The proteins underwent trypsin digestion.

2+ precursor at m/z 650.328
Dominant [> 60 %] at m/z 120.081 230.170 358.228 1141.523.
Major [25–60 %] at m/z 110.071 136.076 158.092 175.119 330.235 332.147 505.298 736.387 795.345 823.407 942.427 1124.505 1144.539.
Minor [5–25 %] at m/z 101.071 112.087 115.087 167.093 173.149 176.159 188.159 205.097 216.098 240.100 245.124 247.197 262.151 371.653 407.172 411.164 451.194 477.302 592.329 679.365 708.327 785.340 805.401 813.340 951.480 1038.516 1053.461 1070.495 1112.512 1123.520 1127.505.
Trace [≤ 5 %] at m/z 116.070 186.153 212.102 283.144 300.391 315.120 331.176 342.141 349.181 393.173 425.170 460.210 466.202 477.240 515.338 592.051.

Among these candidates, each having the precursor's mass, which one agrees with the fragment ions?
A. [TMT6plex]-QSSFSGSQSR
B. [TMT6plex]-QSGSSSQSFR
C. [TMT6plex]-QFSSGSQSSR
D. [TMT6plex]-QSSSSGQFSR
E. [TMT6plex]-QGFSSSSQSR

Option C, [TMT6plex]-QFSSGSQSSR. Matched b and y ions: 8 for A, 3 for B, 15 for C, 5 for D and 8 for E.

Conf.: 99%
Fragment annotation: y_1 175.119; y_2 262.151; y_3 349.181; y_4 477.240; y_7 708.327; y_8 795.345; y_9 942.427; b_1 358.228; b_2 505.298; b_3 592.329; b_4 679.365; b_5 736.387; b_6 823.407; b_7 951.480; b_8 1038.516; y_1-NH3 158.092; y_2-NH3 245.124; y_3-H2O 331.176; y_4-NH3 460.210; b_6-H2O 805.401; a_1 330.235; a_2 477.302; internal SQ 216.098; immonium Q 101.071; immonium R-NH3 112.087; immonium F 120.081; tag ion 230.170